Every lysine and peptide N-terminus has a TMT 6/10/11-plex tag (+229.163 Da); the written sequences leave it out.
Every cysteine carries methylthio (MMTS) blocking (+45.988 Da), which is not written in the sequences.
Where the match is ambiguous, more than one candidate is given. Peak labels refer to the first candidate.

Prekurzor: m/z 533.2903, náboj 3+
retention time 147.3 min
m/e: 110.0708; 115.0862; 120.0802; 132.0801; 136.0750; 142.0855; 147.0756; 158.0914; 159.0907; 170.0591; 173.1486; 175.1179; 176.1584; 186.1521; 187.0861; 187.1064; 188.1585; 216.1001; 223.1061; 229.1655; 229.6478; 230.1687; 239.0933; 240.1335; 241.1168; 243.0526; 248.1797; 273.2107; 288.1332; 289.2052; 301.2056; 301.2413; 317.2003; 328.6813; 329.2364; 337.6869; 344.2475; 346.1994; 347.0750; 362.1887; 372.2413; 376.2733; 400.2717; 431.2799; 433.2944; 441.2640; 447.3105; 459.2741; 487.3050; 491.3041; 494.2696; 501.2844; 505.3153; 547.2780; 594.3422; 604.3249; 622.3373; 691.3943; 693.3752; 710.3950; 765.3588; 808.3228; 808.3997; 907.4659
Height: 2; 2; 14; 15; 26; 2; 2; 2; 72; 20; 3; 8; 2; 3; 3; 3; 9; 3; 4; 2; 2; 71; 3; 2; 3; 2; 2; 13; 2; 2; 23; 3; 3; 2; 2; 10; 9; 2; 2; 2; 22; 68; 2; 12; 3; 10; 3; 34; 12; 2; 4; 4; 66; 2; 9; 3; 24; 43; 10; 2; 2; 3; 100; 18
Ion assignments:
- 376.2733: y1 +K
- 505.3153: y2 +E
- 691.3943: y3 +W
- 346.1994: y3++
- 301.2056: b1 +A
- 372.2413: b2 +A
- 459.2741: b3 +S
- 622.3373: b4 +Y
- 693.3752: b5 +A
- 808.3997: b6 +D
- 907.4659: b7 +V
- 487.3050: y2-H2O
- 337.6869: y3-NH3++
- 441.2640: b3-H2O
- 604.3249: b4-H2O
- 273.2107: a1
- 344.2475: a2
- 431.2799: a3
- 594.3422: a4
- 136.0750: imm(Y)
- 159.0907: imm(W)
- 230.1687: whole tag
Best candidate: AASYADVWEK (near certain, 99%)
Mods: only the fixed ones | Elemental formula: C68[13C]8H114N14[15N]2O21 | Calculated monoisotopic mass: 1596.8554 Da | Error: -3.9 ppm | From protein: Glycosyltransferase 8 domain-containing protein 1 (Glt8d1, Q6AYF6) | Position in protein: 339-348 | Species: Rattus norvegicus | Observed mass: 1596.849 Da

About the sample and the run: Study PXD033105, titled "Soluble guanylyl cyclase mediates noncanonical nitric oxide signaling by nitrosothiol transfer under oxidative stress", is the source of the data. The study's record names Mus musculus and Rattus norvegicus. The study asks how soluble guanylyl cyclase (GC1) alpha subunit transfers nitrosothiols to other proteins (transnitrosation) under oxidative stress, including to oxidized thioredoxin 1 and RhoA. Cysteine S-nitrosation targets were identified by TMT-labelled quantitative proteomics with biotin-switch enrichment of modified peptides. Proteins were proteolysed with trypsin. MS used: Q Exactive HF.